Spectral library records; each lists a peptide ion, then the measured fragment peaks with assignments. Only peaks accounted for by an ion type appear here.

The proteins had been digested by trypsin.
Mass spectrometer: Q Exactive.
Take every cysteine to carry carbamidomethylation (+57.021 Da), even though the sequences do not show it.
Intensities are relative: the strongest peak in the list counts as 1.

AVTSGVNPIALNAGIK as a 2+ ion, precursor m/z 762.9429
129.102|0.441 y1-H2O
143.118|0.501 a2
147.113|0.281 y1
171.113|0.479 b2
243.110|0.143 NAG internal
272.161|0.158 b3
416.213|0.153 b5
502.293|0.160 y5
686.418|0.468 y7
896.553|1.000 y9
1010.594|0.763 y10
Conf.: 0.99